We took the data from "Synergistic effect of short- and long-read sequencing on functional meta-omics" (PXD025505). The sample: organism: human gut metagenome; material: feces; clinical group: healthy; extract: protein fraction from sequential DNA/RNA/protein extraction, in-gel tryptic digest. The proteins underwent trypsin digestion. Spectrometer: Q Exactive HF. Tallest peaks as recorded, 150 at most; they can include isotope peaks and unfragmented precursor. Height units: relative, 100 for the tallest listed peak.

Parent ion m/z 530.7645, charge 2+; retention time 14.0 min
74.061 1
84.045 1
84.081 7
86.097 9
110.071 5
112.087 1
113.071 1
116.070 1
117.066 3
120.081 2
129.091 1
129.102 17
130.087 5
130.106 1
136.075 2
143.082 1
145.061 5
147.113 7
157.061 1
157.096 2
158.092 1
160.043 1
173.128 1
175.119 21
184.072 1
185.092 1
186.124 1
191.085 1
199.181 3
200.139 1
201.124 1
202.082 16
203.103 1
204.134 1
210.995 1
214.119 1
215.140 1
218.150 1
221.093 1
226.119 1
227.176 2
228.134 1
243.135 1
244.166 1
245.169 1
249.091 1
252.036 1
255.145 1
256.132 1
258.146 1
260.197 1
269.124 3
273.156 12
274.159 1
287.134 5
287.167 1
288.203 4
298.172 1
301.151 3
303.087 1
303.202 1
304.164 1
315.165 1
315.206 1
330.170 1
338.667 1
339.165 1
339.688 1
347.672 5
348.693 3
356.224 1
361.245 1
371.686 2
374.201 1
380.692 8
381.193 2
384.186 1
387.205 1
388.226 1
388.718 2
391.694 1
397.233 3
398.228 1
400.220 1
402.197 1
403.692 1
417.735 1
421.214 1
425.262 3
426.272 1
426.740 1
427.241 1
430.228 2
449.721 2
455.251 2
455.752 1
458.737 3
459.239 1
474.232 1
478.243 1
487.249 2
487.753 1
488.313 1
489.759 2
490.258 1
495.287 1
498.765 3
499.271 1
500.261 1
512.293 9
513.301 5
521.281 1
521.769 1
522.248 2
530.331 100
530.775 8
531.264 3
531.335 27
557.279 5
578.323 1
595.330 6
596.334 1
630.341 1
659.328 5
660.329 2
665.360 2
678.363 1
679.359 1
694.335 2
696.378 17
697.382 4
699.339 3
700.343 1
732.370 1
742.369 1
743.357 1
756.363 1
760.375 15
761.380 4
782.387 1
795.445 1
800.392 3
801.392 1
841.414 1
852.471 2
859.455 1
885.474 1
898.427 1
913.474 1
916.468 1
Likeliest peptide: SGGVTM[+15.9949]SHLR
Match confidence: near certain, 99%
Close rivals: none
Elemental formula: C42H73N15O15S; Precursor error: +1.2 ppm; Intensity explained: 47%; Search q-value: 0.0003; Precursor neutral mass: 1059.514 Da
Assignments: immonium T = 74.06 | immonium L/I = 86.10 | immonium H = 110.07 | immonium R-17 = 112.09 | a(2) = 117.07 | internal GV-28 = 129.10 | internal GV-28 isotope = 130.11 | b(2) = 145.06 | internal GV = 157.10 | y(1)-17 = 158.09 | internal VT-28 = 173.13 | y(1) = 175.12 | b(3)-18 = 184.07 | internal VT = 201.12 | b(3) = 202.08 | internal GGV = 214.12 | internal TM[+15.9949] = 249.09 | internal GVT = 258.15 | a(4) = 273.16 | a(4) isotope = 274.16 | y(2) = 288.20 | b(4) = 301.15 | internal GGVT = 315.17 | y(5)^2+ = 330.17 | y(6)-64^2+ = 348.69 | y(6)-18^2+ = 371.69 | a(5) = 374.20 | y(6)^2+ = 380.69 | y(6)^2+ isotope = 381.19 | b(5)-18 = 384.19 | y(7)-64^2+ = 398.23 | b(5) = 402.20 | y(3) = 425.26 | y(8)-64^2+ = 426.74 | y(8)-64^2+ isotope = 427.24 | y(7)^2+ = 430.23 | y(9)-64^2+ = 455.25 | y(9)-64^2+ isotope = 455.75 | y(8)^2+ = 458.74 | y(8)^2+ isotope = 459.24 | y(9)-18^2+ = 478.24 | y(9)^2+ = 487.25 | y(9)^2+ isotope = 487.75 | parent-64^2+ = 498.77 | parent-64^2+ isotope = 499.27 | y(4) = 512.29 | y(4) isotope = 513.30 | parent-17^2+ = 522.25 | y(5)-64 = 595.33 | y(5)-64 isotope = 596.33 | y(5) = 659.33 | y(5) isotope = 660.33 | y(6)-64 = 696.38 | y(6)-64 isotope = 697.38 | y(6)-18 = 742.37 | y(6)-17 = 743.36 | y(6) = 760.38 | y(6) isotope = 761.38 | y(7)-64 = 795.45 | y(8)-64 = 852.47 | y(8) = 916.47
Apparently also in the isolation window: YGFHGTSHR (2+, m/z 531.25): b(2) = 221.09 | y(4) = 500.26 | y(5) = 557.28 | y(6) = 694.34 | y(8) = 898.43